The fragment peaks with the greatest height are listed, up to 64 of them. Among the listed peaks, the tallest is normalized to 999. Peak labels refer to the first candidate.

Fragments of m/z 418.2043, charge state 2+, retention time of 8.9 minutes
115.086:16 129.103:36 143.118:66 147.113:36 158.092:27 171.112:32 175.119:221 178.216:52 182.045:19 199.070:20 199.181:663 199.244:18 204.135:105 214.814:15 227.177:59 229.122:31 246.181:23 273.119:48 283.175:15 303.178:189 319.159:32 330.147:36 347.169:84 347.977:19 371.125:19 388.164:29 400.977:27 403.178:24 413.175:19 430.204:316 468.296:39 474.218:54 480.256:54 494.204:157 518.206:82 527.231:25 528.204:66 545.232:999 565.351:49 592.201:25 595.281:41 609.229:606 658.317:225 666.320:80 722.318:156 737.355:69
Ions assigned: 158.09 y1-NH3, 175.12 y1, 199.18 a2, 227.18 b2, 273.12 y2-NH3, 330.15 y3-NH3, 347.17 y3, 430.20 y4-CH4SO, 494.20 y4, 545.23 y5-CH4SO, 592.20 y5-NH3, 609.23 y5, 658.32 y6-CH4SO, 722.32 y6
Potential peptides:
  LIDM[Oxidation]GDR, 0.99
Modifications: oxidation on M4 | Molecular formula: C33H58N10O13S | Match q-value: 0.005 | Protein match: Uncharacterized protein (I4F81_007035, A0ACC3C3F5) | Location: 122-128 | Neutral mass: 834.394 Da | Order not fixed by the main ion series: G5-D6

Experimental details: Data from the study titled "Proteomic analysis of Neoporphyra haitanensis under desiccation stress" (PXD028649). Source organism: Pyropia haitanensis. Experimental condition: material: thalli; treatment: hydrated (control). The proteins underwent trypsin digestion. MS2 spectra: HCD, acquired on Orbitrap Fusion Lumos.